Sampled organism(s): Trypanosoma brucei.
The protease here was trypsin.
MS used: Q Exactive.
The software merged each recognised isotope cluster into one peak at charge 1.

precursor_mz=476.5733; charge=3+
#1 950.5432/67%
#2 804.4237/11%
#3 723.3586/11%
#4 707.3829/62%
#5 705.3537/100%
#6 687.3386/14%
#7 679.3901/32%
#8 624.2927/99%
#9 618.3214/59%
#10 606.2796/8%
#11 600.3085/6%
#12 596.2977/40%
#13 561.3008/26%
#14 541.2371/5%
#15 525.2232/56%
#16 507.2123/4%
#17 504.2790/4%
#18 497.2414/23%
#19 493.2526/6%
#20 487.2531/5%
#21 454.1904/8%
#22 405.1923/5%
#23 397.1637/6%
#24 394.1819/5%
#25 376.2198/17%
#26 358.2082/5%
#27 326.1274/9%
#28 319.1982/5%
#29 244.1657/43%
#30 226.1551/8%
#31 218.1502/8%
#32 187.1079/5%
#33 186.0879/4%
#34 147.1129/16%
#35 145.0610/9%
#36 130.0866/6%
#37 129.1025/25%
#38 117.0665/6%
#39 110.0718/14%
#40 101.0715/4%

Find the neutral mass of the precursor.
Computed: 1426.698 Da. Method: (m/z − 1.00728) × 3.

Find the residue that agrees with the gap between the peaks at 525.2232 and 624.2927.
Between the peaks lies a gap of 99.0695, matching valine (V), for which the residue mass is 99.0684.

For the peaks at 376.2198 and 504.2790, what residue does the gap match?
It works out to 128.0592, which fits glutamine (Q) (residue mass 128.0586).

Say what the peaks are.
{"101.0715": "Imm-Q", "110.0718": "Imm-H", "117.0665": "int. SG-CO", "129.1025": "y1-H2O", "130.0866": "y1-NH3", "145.0610": "int. SG", "147.1129": "y1", "186.0879": "int. GQ", "187.1079": "int. VS", "218.1502": "y2", "319.1982": "y3", "326.1274": "b3", "358.2082": "y4-H2O", "376.2198": "y4", "397.1637": "b4", "454.1904": "b5", "487.2531": "y5-NH3", "504.2790": "y5", "507.2123": "b6-H2O", "525.2232": "b6", "561.3008": "y6", "596.2977": "a7", "600.3085": "y7-H2O", "606.2796": "b7-H2O", "618.3214": "y7", "624.2927": "b7", "687.3386": "y8-H2O", "705.3537": "y8", "723.3586": "b8", "804.4237": "y9"}

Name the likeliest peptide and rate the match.
MGHAGAVVSGGQGTAK - secure

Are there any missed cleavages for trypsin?
Zero missed sites.

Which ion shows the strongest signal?
The peak at m/z 705.3537 is the ion y8, which here means the last 8 residues (SGGQGTAK), charge 1+.